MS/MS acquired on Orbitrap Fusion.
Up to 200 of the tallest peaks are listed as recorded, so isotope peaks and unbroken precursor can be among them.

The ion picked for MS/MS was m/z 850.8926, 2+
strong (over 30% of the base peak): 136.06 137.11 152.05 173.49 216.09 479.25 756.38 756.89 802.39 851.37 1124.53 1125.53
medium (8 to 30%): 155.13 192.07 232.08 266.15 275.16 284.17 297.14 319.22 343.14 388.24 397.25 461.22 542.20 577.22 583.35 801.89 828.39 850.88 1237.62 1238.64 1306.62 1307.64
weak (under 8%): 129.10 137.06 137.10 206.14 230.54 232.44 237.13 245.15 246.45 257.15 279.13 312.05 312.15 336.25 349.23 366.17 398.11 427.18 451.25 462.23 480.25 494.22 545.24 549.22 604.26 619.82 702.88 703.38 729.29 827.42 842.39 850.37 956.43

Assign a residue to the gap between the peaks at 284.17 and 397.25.
A residue mass of 113.08, that of leucine or isoleucine (L/I), matches the observed gap of 113.08.

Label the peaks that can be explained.
| m/z | ion |
|---|---|
| 155.13 | y1 |
| 284.17 | y2 |
| 397.25 | y3 |
| 583.35 | y5 |
| 827.42 | y7 |
| 1124.53 | y10 |
| 1237.62 | y11 |
| 297.14 | b2 |
| 577.22 | b4 |
| 137.11 | y1-H2O |
| 266.15 | y2-H2O |
| 279.13 | b2-H2O |
| 366.17 | b3-H3PO4 |
| 479.25 | b4-H3PO4 |
| 549.22 | a4 |
| 801.89 | parent-H3PO4^2+ |
| 850.88 | parent^2+ |
| 427.18 | internal PAEE |
| 542.20 | internal PAEED |
| 480.25 | b4-H3PO4 isotope |
| 802.39 | parent-H3PO4^2+ isotope |
| 851.37 | parent^2+ isotope |
| 1125.53 | y10 isotope |
| 1238.64 | y11 isotope |

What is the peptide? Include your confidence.
K(+8)C(cam)S(ph)LPAEEDSVLEK(+8)
Confidence: firm, 99%

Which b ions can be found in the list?
b2 and b4.

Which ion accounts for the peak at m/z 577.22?
Assignment for m/z 577.22: b4, i.e. the first 4 residues (KCSL), charge 1+.

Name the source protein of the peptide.
Microtubule-associated protein 4 (MAP4, P27816), residues 634 to 647.

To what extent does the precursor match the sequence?
Error in ppm: -0.2 (calculated m/z 850.8928).